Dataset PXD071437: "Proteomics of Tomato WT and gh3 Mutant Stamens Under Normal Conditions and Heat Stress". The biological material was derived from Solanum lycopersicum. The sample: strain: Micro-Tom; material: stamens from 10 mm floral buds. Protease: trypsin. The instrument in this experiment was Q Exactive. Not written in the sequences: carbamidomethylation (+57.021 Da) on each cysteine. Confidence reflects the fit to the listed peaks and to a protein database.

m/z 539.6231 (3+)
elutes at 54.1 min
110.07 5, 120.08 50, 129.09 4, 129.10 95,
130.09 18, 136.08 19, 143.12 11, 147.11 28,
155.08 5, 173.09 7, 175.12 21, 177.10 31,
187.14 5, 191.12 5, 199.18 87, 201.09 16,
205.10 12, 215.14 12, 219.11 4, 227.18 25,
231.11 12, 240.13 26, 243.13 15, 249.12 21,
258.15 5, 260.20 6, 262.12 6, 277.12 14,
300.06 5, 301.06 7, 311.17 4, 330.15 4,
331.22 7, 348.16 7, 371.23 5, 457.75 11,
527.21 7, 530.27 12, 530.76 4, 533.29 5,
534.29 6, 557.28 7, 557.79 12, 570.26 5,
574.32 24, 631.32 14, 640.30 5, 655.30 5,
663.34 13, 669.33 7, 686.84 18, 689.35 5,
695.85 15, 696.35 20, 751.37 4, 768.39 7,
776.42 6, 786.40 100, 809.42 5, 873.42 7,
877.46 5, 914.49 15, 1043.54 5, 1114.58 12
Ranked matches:
#1 IIEFAEKPDGEQLK - 99%
Elemental formula: C73H117N17O24
Monoisotopic mass: 1615.8457 Da
Error: +1.1 ppm
Matched intensity: 74%
Backbone bonds with an ion: 10 of 13
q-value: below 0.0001
Protein: Glucose-1-phosphate adenylyltransferase (LOC101253868, A0A3Q7J4G5)
Taxon: Solanum lycopersicum
Observed mass: 1615.847 Da
Order taken from the database: G10-Q12
Marked peaks: immonium F = 120.08, y1-18 = 129.10, y1-17 = 130.09, y1 = 147.11, int(AE-28) = 173.09, int(FA-28) = 191.12, a2 = 199.18, int(AE) = 201.09, int(IE-28) = 215.14, int(FA) = 219.11, b2 = 227.18, int(EK-18) = 240.13, int(IE) = 243.13, int(EF-28) = 249.12, int(EK) = 258.15, y2 = 260.20, int(EF) = 277.12, int(EFA-18) = 330.15, int(EFA) = 348.16, y3-17 = 371.23, y8^2 = 457.75, int(PDGEQ) = 527.21, y10^2 = 557.79, b5 = 574.32, y11^2 = 631.32, int(PDGEQL) = 640.30, y12-18^2 = 686.84, y6 = 689.35, y12^2 = 695.85, y12^2+i = 696.35, y7-18 = 768.39, y7 = 786.40, y8 = 914.49, b9 = 1043.54, y10 = 1114.58